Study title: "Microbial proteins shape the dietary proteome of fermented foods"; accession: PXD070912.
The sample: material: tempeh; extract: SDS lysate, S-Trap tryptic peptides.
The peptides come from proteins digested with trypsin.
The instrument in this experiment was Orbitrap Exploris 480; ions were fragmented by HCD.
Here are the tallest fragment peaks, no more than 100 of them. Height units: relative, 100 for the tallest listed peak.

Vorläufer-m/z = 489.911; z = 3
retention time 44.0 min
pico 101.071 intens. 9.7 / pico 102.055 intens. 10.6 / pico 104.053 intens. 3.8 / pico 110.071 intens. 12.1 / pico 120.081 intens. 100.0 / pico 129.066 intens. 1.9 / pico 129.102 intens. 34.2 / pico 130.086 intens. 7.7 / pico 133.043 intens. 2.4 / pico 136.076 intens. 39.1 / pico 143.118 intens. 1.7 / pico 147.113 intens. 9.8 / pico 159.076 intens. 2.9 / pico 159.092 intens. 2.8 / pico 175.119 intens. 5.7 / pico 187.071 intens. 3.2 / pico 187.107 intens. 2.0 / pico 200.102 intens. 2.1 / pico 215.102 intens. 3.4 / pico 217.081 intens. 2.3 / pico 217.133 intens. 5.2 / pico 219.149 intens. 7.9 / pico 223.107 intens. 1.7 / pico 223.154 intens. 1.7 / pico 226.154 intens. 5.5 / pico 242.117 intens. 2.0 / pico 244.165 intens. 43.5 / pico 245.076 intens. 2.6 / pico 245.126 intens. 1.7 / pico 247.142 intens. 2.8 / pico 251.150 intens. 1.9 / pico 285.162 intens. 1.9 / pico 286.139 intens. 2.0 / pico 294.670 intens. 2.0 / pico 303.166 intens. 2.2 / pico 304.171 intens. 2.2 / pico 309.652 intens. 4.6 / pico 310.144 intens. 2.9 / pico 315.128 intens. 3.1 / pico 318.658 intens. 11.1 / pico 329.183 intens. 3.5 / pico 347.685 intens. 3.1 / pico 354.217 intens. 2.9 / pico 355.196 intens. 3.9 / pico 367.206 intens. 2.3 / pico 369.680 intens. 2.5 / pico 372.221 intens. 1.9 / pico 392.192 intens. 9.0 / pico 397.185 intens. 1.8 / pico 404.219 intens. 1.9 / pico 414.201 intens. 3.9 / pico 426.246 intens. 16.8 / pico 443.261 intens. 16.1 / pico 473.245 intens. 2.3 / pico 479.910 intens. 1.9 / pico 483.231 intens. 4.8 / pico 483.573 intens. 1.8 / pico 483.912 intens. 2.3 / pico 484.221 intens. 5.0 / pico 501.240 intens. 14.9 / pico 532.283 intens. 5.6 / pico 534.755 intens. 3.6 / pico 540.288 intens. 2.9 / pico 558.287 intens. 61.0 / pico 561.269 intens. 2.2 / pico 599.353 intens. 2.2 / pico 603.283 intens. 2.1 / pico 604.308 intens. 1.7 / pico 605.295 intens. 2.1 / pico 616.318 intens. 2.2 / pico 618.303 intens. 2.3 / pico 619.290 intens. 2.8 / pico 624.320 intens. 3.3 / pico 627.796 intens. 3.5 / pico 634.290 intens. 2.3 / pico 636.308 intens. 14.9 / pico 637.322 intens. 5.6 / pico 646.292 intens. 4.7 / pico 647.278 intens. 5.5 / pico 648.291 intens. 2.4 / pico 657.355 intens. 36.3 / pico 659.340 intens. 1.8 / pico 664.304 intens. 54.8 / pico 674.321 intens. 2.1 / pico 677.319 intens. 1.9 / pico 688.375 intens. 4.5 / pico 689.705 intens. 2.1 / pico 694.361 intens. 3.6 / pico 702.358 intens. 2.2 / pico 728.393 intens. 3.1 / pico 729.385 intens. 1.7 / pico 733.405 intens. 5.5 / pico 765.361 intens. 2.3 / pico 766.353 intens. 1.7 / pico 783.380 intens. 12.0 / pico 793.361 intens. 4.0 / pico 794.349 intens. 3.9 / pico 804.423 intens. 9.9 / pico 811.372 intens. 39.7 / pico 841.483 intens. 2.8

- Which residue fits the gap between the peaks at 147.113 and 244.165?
  The gap equals 97.052 and corresponds to proline (P), which has a residue mass of 97.053.

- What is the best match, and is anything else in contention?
  1) QRESYFVDAQPK, 99%

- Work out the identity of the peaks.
  101.07 a1, 102.06 immonium E, 120.08 immonium F, 129.10 y1-H2O, 130.09 y1-NH3, 136.08 immonium Y, 147.11 y1, 159.08 internal DA-CO, 187.07 internal DA, 187.11 internal VD-CO, 200.10 internal AQ, 215.10 internal VD, 217.08 internal ES, 219.15 internal FV-CO, 226.15 y2-H2O, 242.12 b4-H2O²⁺, 244.17 y2, 247.14 internal FV, 286.14 internal VDA, 315.13 internal DAQ, 329.18 y6²⁺, 355.20 y3-NH3, 372.22 y3, 397.19 b3-NH3, 443.26 y4, 473.25 a4, 483.23 b4-H2O, 483.91 parent-H2O³⁺, 501.24 b4, 558.29 y5, 636.31 a5, 646.29 b5-H2O, 647.28 b5-NH3, 657.36 y6, 664.30 b5, 783.38 a6, 793.36 b6-H2O, 794.35 b6-NH3, 804.42 y7, 811.37 b6

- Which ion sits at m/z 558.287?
  At m/z 558.287 the ion is y5, which denotes the last 5 residues (DAQPK), charge 1+.

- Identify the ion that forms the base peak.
  Identity of m/z 120.081: immonium F - the immonium ion of phenylalanine.